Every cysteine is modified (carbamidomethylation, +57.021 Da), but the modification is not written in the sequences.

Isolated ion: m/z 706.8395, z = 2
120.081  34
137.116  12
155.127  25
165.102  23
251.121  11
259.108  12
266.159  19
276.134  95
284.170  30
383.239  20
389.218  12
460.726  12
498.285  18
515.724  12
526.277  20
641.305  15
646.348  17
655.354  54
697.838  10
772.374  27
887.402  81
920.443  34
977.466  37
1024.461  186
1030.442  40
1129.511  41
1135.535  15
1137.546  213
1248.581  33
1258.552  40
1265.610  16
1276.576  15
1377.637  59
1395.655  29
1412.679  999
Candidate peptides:
1. FQLHDCTQVEK[Label:13C(6)15N(2)], almost certain, 99%
Formula: C54[13C]6H93N15[15N]2O20S
Calculated mass: 1411.6645 Da
Precursor mass error: -0.1 ppm
Matched intensity: 87%
Bonds covered: 8 of 10
Observed mass: 1411.664 Da
Order not fixed by the main ion series: C6-Q8
Annotated peaks:
y(1) +K[Label:13C(6)15N(2)]: 155.13
y(2) +E: 284.17
y(3) +V: 383.24
y(6) +CTQ: 772.37
y(7) +D: 887.40
y(8) +H: 1024.46
y(9) +L: 1137.55
y(10) +Q: 1265.61
b(2) +FQ: 276.13
b(3) +L: 389.22
b(4) +H: 526.28
b(5) +D: 641.31
b(8) +CTQ: 1030.44
b(8)++: 515.72
b(9) +V: 1129.51
b(10) +E: 1258.55
y(1)-H2O: 137.12
y(2)-H2O: 266.16
y(10)-NH3: 1248.58
b(2)-NH3: 259.11
a(4): 498.29
prec-H2O++: 697.84
prec: 1412.68
immonium F: 120.08

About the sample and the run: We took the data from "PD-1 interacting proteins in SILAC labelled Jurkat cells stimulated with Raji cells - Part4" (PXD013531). This one is from Homo sapiens. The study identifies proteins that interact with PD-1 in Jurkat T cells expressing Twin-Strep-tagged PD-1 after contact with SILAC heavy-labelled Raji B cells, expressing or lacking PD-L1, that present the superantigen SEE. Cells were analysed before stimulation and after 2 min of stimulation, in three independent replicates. Sample conditions: strain: Jurkat T cells with heavy-labelled Raji B cells; material: PD-1-OST affinity-purified complexes from cell lysate; extract: Strep-Tactin affinity purification. Digestion enzyme: trypsin. Mass spectrometer used: Orbitrap Fusion Lumos. Fragments with a clear isotope pattern were recalculated as singly charged ions.